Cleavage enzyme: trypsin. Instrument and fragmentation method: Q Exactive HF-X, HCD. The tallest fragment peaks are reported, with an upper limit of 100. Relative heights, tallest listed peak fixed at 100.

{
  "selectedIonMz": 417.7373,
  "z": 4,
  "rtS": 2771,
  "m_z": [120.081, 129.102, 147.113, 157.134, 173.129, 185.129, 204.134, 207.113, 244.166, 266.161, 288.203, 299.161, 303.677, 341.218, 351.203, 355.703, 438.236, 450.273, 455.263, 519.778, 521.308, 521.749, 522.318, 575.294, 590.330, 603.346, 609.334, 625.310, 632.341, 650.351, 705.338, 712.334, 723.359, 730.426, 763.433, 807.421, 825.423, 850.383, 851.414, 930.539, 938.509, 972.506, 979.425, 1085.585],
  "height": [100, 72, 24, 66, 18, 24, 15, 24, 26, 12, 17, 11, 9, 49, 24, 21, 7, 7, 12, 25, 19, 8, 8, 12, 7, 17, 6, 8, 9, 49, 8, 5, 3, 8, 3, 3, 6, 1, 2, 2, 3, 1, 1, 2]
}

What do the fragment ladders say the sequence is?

The neutral mass of the precursor (m/z 417.7373, 4+) is 1666.920 Da.

The y-ion series, read from the C-terminus, with a start of 19.018 (water plus a proton):
y1 147.113: +128.095 = K
y2 244.166: +97.053 = P
y3 341.218: +97.052 = P
y4 455.263: +114.045 = N
y6 730.426: +275.163 = a gap, perhaps F + K
y8 930.539: +200.113 = a gap, perhaps L/I + S, or T + V
Last y -> MH+ (whole peptide): 737.39 = an unresolved gap

b series | from N-terminus | start H+ (1.007):
b2 266.161: +265.154 = a gap, perhaps H + K
b(n) 625.310: +359.149 = an unresolved gap
b(n) 825.423: +200.113 = a gap, perhaps L/I + S, or T + V
b(n) 938.509: +113.086 = L/I
b(n) 1085.585: +147.076 = F

The complement of y 930.539 lies 113.09 from b 625.310: L/I
The complement of y 930.539 lies 87.03 from b 825.423: S
The complement of y 455.263 lies 128.09 from b 1085.585: K

The steps fix [265.154 Da][359.149 Da]LSLFKNPPK, where a mass stands for residues that they leave open. L stands for leucine or isoleucine, which have the same mass.

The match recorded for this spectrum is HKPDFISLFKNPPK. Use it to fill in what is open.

Gap 265.154 -> HK (265.154)
Gap 359.149 -> PDF (359.148)
Calculated mass 1666.920 Da; observed 1666.920 Da.

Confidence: 99%
Interpreted peaks: y1 147.113, y2 244.166, y3 341.218, y4 455.263, y6 730.426, y8 930.539, y9^2 522.318, b2 266.161, b5 625.310, b7 825.423, b8 938.509, b9 1085.585, y1-H2O 129.102, y4-NH3 438.236, b7-H2O 807.421, immonium F 120.081
Looks chimeric with: ALEAVFGK/2 at m/z 417.74, with b2 185.129, y2 204.134, y3 351.203, y4 450.273, y5 521.308, y6 650.351, y7 763.433